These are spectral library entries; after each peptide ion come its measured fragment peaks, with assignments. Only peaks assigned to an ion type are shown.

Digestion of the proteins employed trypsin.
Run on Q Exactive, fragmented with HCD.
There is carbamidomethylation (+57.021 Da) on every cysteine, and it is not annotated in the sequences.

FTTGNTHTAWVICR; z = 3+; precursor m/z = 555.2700
<peaks>
120.081 <1000> <imm(F)>
158.092 <57> <y1-NH3>
159.090 <77> <imm(W)>
175.119 <282> <y1>
221.127 <298> <a2>
231.113 <88> <b2-H2O>
249.122 <126> <b2>
335.147 <60> <y2>
448.234 <113> <y3>
512.759 <46> <y8-H2O^2>
521.762 <51> <y8^2>
547.307 <106> <y4>
657.819 <103> <y11^2>
699.838 <106> <y12-NH3^2>
708.343 <447> <y12^2>
733.378 <187> <y5>
758.869 <157> <y13^2>
759.368 <160> <y13^2 isotope>
804.415 <149> <y6>
905.462 <180> <y7>
1042.518 <71> <y8>
</peaks>
Reliability: confident